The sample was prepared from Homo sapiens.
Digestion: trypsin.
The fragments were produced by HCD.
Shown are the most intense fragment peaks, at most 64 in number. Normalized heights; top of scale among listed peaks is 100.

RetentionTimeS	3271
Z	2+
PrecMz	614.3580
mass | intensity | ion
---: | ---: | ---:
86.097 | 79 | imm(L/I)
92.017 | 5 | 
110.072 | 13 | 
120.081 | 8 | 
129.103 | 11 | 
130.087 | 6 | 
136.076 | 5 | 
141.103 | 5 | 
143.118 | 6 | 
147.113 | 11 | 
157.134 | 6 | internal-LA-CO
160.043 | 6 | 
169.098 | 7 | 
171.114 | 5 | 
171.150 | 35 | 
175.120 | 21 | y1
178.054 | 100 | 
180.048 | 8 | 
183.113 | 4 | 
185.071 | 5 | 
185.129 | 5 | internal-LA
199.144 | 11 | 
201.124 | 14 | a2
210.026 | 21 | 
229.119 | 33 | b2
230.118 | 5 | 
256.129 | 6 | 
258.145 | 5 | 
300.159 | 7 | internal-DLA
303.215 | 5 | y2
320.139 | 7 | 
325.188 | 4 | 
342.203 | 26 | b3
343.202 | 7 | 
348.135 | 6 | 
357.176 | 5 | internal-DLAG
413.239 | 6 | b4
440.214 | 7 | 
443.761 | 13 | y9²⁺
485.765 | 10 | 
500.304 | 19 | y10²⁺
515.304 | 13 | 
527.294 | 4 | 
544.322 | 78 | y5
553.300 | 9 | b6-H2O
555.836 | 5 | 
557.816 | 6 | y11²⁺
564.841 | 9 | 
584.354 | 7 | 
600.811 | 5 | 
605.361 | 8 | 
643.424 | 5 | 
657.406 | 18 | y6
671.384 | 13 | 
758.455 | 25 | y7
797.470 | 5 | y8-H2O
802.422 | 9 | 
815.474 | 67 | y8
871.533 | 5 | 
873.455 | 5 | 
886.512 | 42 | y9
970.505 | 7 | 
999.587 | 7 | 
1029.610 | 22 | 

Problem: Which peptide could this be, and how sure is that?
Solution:
1) LDLAGTLPGSKR, 99%

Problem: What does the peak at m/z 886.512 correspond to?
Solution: The peak at m/z 886.512 comes from y9, that is, the last 9 residues (AGTLPGSKR), charge 1+.